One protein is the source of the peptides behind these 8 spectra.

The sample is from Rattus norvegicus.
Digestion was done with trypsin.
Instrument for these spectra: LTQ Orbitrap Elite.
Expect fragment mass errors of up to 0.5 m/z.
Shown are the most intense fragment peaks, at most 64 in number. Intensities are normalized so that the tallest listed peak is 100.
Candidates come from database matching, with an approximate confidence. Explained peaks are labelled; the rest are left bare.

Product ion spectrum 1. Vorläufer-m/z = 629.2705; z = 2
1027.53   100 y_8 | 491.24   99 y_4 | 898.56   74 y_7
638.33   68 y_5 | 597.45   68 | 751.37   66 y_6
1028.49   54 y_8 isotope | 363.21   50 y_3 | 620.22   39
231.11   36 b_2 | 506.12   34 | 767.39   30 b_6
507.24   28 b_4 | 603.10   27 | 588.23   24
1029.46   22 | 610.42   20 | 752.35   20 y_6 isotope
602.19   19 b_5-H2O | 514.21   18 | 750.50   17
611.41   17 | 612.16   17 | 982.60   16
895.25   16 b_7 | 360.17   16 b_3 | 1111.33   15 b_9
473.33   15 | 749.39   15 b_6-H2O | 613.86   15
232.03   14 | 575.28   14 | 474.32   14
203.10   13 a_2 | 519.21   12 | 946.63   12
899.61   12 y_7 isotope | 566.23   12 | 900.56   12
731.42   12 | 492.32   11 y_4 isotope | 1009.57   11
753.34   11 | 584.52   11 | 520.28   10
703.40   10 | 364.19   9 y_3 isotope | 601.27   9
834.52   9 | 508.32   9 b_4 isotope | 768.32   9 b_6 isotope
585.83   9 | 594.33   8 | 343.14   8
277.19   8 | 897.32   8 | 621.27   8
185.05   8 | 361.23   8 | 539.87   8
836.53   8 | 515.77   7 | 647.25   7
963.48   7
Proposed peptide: TEEM(ox)LM(ox)QSEK, 0.99

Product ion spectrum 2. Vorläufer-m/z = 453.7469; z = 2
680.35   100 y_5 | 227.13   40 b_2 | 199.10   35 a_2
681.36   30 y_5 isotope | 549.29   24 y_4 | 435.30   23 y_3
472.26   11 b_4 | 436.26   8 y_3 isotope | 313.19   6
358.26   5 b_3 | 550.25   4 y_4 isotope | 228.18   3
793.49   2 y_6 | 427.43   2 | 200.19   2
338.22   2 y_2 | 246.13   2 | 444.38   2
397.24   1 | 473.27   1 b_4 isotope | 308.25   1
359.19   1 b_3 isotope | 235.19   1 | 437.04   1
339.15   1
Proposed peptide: LLMNPYR, 0.99

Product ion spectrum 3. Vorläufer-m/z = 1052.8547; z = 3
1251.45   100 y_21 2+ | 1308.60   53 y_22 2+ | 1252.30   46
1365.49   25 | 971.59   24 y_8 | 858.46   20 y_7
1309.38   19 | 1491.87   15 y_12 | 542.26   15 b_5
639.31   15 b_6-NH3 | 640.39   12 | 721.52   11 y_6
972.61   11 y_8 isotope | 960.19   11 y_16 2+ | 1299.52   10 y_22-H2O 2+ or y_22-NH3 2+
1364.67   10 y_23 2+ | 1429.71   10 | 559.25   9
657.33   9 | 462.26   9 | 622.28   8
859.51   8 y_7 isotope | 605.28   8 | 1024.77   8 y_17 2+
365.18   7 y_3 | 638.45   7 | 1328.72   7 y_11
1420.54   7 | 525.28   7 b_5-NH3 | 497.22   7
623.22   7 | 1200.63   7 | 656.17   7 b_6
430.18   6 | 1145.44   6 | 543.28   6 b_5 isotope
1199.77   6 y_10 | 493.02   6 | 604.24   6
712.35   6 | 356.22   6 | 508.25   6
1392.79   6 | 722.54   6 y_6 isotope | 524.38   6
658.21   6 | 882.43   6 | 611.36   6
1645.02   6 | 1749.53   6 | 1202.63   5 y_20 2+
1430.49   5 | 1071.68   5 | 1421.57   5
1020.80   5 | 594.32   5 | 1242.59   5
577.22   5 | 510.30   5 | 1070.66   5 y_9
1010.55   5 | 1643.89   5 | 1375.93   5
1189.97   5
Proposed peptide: NGEQLNPDQLEAVEKYEEVLHNLEFAK, 0.99

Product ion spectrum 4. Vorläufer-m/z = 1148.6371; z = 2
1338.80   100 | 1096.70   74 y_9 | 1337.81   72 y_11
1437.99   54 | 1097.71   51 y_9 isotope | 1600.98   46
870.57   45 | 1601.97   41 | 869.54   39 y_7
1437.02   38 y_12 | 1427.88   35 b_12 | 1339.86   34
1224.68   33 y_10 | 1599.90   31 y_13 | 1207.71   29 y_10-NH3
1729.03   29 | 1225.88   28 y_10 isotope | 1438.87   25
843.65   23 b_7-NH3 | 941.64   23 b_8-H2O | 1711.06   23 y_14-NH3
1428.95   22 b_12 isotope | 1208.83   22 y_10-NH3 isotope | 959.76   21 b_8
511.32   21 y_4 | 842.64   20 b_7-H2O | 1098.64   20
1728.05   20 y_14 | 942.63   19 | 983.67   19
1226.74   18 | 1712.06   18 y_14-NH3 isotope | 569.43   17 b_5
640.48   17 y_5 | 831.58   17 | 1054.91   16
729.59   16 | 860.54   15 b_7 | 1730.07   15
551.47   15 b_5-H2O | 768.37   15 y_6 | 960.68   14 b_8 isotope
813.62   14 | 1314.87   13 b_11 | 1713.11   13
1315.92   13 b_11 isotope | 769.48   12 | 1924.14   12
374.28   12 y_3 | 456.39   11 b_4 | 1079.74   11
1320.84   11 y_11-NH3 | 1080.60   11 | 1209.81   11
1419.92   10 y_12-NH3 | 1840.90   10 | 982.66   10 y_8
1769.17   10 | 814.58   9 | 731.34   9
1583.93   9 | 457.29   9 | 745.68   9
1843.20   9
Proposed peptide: TILQIQYVLQNLTQEHVQK, 0.99

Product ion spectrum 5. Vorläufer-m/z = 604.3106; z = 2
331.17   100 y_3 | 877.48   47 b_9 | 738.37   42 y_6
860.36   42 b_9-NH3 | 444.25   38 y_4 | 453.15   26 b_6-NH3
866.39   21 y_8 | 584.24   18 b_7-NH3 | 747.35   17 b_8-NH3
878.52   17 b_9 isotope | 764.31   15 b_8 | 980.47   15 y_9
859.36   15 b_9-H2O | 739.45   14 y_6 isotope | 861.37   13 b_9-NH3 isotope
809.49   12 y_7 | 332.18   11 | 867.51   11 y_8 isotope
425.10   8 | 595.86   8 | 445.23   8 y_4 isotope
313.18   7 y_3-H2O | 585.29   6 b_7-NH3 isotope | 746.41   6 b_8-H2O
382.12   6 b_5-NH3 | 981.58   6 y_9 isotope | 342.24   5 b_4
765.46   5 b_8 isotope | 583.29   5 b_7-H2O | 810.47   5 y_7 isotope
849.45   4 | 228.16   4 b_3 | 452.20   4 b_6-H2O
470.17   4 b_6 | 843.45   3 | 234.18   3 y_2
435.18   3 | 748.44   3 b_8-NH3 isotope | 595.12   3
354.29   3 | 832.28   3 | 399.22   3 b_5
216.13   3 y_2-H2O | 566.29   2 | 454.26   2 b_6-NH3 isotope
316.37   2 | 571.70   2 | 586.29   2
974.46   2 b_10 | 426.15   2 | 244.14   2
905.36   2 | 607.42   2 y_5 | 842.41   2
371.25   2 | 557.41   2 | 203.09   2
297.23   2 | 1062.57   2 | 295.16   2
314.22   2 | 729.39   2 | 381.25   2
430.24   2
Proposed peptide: GGLNGAMYLPSK, 0.99

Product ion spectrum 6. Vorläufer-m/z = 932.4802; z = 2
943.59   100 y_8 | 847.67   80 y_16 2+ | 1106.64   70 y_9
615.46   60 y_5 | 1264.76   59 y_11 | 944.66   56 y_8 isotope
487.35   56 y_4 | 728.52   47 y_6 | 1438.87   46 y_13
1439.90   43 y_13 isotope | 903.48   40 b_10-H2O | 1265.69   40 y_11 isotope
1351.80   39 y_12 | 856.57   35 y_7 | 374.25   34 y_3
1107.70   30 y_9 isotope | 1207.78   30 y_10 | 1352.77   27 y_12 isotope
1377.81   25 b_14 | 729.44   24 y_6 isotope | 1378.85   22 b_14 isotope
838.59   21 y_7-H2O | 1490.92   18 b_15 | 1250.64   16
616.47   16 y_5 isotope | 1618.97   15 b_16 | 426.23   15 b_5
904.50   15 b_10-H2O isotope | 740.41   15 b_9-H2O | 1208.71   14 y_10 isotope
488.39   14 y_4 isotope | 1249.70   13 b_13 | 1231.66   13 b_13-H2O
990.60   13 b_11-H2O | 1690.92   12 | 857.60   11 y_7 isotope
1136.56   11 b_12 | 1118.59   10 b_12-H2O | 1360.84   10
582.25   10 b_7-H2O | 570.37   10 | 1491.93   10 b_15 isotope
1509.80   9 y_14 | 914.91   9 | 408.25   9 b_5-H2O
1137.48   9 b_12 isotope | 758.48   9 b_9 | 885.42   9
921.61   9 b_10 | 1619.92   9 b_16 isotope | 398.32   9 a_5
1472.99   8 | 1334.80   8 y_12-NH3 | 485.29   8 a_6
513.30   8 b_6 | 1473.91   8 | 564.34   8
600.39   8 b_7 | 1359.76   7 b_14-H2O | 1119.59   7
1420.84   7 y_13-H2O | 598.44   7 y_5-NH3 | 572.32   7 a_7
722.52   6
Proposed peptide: GLPSASSGTYSQLQLQAR, 0.99

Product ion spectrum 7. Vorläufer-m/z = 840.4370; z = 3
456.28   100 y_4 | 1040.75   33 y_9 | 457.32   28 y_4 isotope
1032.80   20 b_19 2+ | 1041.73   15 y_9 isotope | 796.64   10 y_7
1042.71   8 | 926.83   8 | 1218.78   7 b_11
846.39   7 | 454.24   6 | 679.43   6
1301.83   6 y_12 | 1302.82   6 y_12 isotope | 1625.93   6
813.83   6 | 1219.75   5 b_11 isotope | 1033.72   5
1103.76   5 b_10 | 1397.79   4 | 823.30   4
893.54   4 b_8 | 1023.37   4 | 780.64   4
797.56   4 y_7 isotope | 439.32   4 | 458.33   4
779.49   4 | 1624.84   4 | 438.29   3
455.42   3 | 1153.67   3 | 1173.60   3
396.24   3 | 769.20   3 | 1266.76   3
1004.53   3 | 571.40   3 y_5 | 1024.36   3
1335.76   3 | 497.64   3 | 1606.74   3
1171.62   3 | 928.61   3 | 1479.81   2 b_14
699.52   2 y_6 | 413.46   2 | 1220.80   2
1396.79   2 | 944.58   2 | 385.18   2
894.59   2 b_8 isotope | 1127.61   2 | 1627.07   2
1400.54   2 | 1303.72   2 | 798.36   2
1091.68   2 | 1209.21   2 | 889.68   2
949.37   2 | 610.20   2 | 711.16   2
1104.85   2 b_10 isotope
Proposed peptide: DVPKPMPQPIDSSSPFPKDPALR, 0.99

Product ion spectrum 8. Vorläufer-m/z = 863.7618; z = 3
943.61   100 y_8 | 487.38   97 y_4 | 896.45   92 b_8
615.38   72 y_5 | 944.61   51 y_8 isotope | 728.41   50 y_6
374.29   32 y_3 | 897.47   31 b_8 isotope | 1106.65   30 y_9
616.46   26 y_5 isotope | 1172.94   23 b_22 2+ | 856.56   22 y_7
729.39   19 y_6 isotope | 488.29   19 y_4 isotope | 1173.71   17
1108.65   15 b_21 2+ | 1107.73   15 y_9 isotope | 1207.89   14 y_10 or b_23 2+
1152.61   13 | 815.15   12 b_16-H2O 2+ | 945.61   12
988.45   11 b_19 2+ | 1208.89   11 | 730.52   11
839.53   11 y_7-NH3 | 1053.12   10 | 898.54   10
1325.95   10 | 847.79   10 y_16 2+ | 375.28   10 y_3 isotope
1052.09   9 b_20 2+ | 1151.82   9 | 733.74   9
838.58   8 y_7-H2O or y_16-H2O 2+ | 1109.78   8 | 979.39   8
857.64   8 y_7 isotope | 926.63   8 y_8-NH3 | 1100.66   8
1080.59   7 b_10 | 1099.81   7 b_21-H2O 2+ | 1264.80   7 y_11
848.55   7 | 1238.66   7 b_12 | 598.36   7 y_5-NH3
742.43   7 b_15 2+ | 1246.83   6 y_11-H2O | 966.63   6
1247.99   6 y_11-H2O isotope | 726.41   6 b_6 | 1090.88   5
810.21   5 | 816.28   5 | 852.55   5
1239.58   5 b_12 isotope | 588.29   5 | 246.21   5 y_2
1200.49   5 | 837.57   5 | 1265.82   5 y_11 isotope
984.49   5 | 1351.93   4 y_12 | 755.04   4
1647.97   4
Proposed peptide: GFDSYRGLPSASSGTYSQLQLQAR, 0.99

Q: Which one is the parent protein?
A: Caprin family member 2 (Caprin2, A0ABK0M449).

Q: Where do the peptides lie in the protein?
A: NGEQLNPDQLEAVEKYEEVLHNLEFAK (161-187), TILQIQYVLQNLTQEHVQK (225-243), GGLNGAMYLPSK (247-258), TEEMLMQSEK (336-345), DVPKPMPQPIDSSSPFPKDPALR (592-614), LLMNPYR (863-869), GFDSYRGLPSASSGTYSQLQLQAR (876-899), GLPSASSGTYSQLQLQAR (882-899).

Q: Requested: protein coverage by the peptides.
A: Of the 1119 residues in the protein, the peptides cover 122, or 11%.